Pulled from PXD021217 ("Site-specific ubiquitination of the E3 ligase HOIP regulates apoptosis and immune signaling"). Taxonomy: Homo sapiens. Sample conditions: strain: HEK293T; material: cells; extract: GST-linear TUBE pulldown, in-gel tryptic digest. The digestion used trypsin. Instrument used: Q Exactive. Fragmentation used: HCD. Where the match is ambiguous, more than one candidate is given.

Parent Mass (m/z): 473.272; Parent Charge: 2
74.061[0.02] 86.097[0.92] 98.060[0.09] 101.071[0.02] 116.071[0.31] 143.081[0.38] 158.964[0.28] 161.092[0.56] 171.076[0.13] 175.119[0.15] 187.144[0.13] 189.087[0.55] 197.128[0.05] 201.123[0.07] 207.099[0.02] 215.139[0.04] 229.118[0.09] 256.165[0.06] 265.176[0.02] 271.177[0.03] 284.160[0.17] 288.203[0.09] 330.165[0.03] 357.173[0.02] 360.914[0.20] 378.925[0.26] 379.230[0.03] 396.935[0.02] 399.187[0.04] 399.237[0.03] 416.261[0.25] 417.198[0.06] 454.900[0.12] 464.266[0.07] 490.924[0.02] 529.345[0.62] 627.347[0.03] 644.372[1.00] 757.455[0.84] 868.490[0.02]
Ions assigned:
74.061 → imm(T)
86.097 → imm(L/I)
101.071 → imm(Q)
161.092 → a2
171.076 → b2-H2O
175.119 → y1
187.144 → internal TL-CO
189.087 → b2
197.128 → internal TL-H2O
201.123 → internal LD-CO
215.139 → internal TL
229.118 → internal LD
265.176 → y4++
271.177 → y2-NH3
284.160 → b3-H2O
288.203 → y2
330.165 → internal TLD
379.230 → y6++
399.187 → b4-H2O
399.237 → y3-NH3
416.261 → y3
417.198 → b4
464.266 → p-H2O++
529.345 → y4
627.347 → y5-NH3
644.372 → y5
757.455 → y6
Putative peptide: STLDIQLR, probability 99%
Mods: none
Intensity explained: 77%
Bonds covered: 6 of 7
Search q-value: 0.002
Protein: E3 ubiquitin-protein ligase RNF31 (RNF31, Q96EP0)
Precursor neutral mass: 944.529 Da
Specificity: one end was not made by the enzyme
Residues the ladder does not order: S1-T2